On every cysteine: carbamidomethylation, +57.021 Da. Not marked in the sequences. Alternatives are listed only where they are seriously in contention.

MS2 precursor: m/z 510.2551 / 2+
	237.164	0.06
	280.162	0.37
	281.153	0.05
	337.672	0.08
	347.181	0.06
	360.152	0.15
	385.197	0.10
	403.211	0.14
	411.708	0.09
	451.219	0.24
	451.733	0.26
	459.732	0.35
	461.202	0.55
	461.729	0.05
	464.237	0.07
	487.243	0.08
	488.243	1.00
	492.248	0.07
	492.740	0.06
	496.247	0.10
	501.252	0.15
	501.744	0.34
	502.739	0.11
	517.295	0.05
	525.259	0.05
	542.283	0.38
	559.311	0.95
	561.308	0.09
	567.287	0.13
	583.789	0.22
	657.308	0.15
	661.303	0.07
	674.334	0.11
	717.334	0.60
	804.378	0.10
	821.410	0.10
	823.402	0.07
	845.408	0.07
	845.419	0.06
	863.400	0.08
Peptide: TPFDPMRR [0.99]
PTMs: none
Formula: C44H70N14O12S
Monoisotopic mass: 1018.5018 Da
Bonds covered: 5 of 7
Order not fixed by the main ion series: P5-R7
Interpreted peaks: y(4)++ = 280.162, y(5)++ = 337.672, int(PFD) = 360.152, int(PMR) = 385.197, y(7)-NH3++ = 451.219, y(7)++ = 459.732, b(4)+ = 461.202, p-H2O++ = 501.252, p-NH3++ = 501.744, y(4)-NH3+ = 542.283, y(4)+ = 559.311, y(5)-NH3+ = 657.308, y(5)+ = 674.334, y(6)-NH3+ = 804.378, y(6)+ = 821.410, b(7)+ = 845.408

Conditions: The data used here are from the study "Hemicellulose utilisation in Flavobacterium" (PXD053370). Sample species: Flavobacterium sp. F52. Sample conditions: strain: DSM2064 (UW101); material: whole cells; medium: minimal A medium with xyloglucan. Digestion enzyme: trypsin. Data acquired on Orbitrap Fusion.